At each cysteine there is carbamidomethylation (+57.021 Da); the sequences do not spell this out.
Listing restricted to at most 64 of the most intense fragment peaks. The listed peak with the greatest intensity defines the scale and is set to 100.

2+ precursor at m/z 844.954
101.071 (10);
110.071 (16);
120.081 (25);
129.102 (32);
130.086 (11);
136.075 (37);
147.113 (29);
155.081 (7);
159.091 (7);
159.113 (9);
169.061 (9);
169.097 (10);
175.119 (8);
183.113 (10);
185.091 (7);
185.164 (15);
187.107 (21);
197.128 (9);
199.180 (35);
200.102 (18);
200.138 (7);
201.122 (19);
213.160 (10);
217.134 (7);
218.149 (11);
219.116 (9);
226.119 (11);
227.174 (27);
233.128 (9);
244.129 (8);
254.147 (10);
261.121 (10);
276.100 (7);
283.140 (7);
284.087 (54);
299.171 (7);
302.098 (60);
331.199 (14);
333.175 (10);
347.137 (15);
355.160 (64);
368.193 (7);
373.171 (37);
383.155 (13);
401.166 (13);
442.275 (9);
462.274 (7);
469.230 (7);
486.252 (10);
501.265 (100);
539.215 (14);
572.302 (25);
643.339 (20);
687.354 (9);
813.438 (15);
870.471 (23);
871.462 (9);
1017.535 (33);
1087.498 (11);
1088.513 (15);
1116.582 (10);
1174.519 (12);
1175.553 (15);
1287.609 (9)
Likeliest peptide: LIAQM[Oxidation]VFGGIAAPAGEK
Probability correct: 99%
Other candidates: -
Formula: C76H125N19O22S
Theoretical neutral mass: 1687.8967 Da
Residues the ladder does not order: A3-V6, G9-I10, P13-A14, G15-E16
Interpreted peaks: y1+ at 147.113, y3+ at 333.175, y5+ at 501.265, y6+ at 572.302, y7+ at 643.339, y9+ at 813.438, y10+ at 870.471, y11+ at 1017.535, b2+ at 227.174, y1-H2O+ at 129.102, y1-NH3+ at 130.086, a2+ at 199.180, internal PAG at 226.119, internal GGIA at 299.171, internal AQM[Oxidation] at 347.137, internal PAGE at 355.160, immonium Q at 101.071, immonium F at 120.081

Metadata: Proteins were cut into peptides with trypsin. Acquisition was done on Q Exactive. Where isotope peaks gave a fragment's charge, it was converted to its singly charged m/z.